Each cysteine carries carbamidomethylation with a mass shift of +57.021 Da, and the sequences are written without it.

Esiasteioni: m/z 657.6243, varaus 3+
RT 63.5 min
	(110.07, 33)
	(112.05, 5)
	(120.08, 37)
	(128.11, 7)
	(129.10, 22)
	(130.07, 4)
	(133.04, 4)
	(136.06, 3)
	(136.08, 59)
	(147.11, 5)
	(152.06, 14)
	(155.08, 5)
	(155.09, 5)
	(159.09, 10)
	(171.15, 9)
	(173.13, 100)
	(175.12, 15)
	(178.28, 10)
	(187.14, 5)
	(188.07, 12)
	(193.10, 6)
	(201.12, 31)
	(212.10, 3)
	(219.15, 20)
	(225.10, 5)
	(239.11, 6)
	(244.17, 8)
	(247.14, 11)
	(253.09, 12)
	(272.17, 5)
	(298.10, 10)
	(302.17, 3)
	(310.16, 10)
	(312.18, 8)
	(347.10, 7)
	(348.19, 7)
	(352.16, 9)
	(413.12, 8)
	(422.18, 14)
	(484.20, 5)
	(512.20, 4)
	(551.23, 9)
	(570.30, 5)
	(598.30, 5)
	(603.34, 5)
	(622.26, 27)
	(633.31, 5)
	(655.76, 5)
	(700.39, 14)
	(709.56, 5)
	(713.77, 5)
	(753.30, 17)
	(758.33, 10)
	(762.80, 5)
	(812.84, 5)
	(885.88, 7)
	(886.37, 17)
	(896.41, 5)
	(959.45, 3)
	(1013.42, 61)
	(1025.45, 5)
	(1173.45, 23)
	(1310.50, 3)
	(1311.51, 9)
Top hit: TVFVVDHCPYMAESCR
Assignment confidence: near certain
Alternatives: none
Mods: only the fixed ones
Molecular formula: C84H127N23O26S3
Error: +1.3 ppm
Cleavages seen: 11 of 15
Source protein: Integrator complex subunit 13 (IntS13, Q8QZV7)
Residues: 10-25
Organism: Mus musculus
Measured neutral mass: 1969.851 Da
Order not fixed by the main ion series: T1-V2, V5-D6, P9-Y10, S14-C15
Assigned peaks:
	(110.07, 33) immonium H
	(112.05, 5) unassigned
	(120.08, 37) immonium F
	(128.11, 7) unassigned
	(129.10, 22) unassigned
	(130.07, 4) unassigned
	(133.04, 4) immonium C(cam)
	(136.06, 3) unassigned
	(136.08, 59) immonium Y
	(147.11, 5) unassigned
	(152.06, 14) unassigned
	(155.08, 5) unassigned
	(155.09, 5) unassigned
	(159.09, 10) unassigned
	(171.15, 9) unassigned
	(173.13, 100) a2+
	(175.12, 15) y1+
	(178.28, 10) unassigned
	(187.14, 5) unassigned
	(188.07, 12) unassigned
	(193.10, 6) unassigned
	(201.12, 31) b2+
	(212.10, 3) unassigned
	(219.15, 20) internal-VF-CO
	(225.10, 5) internal-DH-CO
	(239.11, 6) unassigned
	(244.17, 8) unassigned
	(247.14, 11) internal-VF
	(253.09, 12) internal-DH
	(272.17, 5) unassigned
	(298.10, 10) internal-HC
	(302.17, 3) unassigned
	(310.16, 10) unassigned
	(312.18, 8) unassigned
	(347.10, 7) unassigned
	(348.19, 7) b3+
	(352.16, 9) internal-VDH
	(413.12, 8) internal-DHC
	(422.18, 14) y3+
	(484.20, 5) unassigned
	(512.20, 4) internal-VDHC
	(551.23, 9) y4+
	(570.30, 5) unassigned
	(598.30, 5) unassigned
	(603.34, 5) unassigned
	(622.26, 27) y5+
	(633.31, 5) unassigned
	(655.76, 5) y10++
	(700.39, 14) unassigned
	(709.56, 5) unassigned
	(713.77, 5) unassigned
	(753.30, 17) y6+
	(758.33, 10) unassigned
	(762.80, 5) y12++
	(812.84, 5) unassigned
	(885.88, 7) y14++
	(886.37, 17) unassigned
	(896.41, 5) unassigned
	(959.45, 3) unassigned
	(1013.42, 61) y8+
	(1025.45, 5) unassigned
	(1173.45, 23) y9+
	(1310.50, 3) y10+
	(1311.51, 9) unassigned

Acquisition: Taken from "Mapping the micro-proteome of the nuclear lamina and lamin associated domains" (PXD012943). Species of origin: Mus musculus. The protein sample was treated with trypsin for digestion. Instrument used: LTQ Orbitrap. Fragmentation used: HCD.